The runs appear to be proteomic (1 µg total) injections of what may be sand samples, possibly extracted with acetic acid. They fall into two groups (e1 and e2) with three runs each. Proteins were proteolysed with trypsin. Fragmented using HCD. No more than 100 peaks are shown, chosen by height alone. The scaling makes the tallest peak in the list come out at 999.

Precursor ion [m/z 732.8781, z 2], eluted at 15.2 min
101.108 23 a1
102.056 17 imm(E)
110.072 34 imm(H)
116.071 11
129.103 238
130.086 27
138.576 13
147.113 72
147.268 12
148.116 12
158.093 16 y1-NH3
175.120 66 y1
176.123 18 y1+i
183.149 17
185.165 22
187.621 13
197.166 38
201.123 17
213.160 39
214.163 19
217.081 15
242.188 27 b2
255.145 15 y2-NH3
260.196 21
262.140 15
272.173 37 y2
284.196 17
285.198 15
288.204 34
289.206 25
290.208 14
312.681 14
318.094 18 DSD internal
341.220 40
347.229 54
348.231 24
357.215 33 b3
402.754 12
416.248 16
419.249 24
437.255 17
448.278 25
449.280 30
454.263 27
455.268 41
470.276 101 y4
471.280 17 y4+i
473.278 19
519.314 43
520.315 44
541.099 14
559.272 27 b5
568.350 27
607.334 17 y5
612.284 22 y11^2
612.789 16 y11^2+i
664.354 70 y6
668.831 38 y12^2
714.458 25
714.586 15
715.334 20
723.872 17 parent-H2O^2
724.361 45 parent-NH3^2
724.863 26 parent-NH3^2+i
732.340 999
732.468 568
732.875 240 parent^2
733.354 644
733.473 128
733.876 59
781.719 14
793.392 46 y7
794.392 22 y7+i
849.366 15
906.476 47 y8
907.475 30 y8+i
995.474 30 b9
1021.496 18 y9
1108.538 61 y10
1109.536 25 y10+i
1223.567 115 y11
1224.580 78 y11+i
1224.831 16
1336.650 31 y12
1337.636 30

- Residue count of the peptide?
  Peptide length = 13 residues.

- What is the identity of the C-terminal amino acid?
  Arginine, i.e. R.

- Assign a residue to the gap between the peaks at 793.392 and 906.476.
  The spacing of 113.084 matches leucine or isoleucine (L/I), whose residue mass is 113.084.

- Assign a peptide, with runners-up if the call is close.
  KIDSDIEGHPTPR, probability 99%

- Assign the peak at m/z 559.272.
  That peak, m/z 559.272, is b5: the first 5 residues (KIDSD), charge 1+.

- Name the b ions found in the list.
  b2, b3, b5 and b9.